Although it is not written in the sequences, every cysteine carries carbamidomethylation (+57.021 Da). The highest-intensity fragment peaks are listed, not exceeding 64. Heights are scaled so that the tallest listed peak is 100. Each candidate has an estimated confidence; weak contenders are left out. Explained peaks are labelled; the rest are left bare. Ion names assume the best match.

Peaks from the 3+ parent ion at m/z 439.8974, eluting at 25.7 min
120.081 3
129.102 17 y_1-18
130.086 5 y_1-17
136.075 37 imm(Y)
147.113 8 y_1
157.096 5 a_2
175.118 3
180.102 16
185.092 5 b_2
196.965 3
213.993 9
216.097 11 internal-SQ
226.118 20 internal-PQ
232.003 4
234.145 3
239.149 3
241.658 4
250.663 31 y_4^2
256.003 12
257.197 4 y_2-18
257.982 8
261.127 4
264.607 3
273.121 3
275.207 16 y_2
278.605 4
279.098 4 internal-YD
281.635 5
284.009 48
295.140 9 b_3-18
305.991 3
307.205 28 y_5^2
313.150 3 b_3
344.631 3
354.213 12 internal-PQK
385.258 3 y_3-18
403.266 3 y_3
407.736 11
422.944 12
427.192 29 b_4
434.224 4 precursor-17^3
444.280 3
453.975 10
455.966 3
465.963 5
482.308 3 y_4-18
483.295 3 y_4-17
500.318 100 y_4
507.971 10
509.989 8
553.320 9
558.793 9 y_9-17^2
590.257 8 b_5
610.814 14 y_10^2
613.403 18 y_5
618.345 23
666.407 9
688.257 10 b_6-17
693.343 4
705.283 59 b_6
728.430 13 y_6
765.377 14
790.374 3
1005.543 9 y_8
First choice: PSQNYDLPQKK
P(correct): 0.99
Elemental formula: C58H92N16O19
Precursor mass error: -1.6 ppm
Cleavages seen: 10 of 10
Order not fixed by the main ion series: none

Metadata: The sample was prepared from Homo sapiens. Peptides were produced with trypsin as the protease. Fragmentation method: HCD.